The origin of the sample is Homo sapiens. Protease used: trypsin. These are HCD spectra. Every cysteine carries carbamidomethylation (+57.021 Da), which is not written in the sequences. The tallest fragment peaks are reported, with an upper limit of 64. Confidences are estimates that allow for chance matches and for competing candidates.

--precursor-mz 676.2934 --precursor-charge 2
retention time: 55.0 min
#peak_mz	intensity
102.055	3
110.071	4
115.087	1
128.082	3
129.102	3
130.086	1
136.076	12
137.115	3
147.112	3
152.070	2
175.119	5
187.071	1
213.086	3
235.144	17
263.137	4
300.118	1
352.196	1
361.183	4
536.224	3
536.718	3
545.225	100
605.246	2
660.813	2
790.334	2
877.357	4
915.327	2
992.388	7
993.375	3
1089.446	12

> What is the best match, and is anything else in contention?
  YVPN[+0.9840]SGQEDADR (confidence 99%)

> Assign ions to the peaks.
mz,ion
102.055,imm. E
136.076,imm. Y
175.119,y1
187.071,internal DA
213.086,internal PN[+0.9840]
235.144,a2
263.137,b2
300.118,internal PN[+0.9840]S
361.183,y3
536.224,y10-H2O²⁺
536.718,y10-NH3²⁺
545.225,y10²⁺
605.246,y5
790.334,y7
877.357,y8
992.388,y9
1089.446,y10

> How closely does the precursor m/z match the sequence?
Computed m/z 676.2917, giving +2.6 ppm error.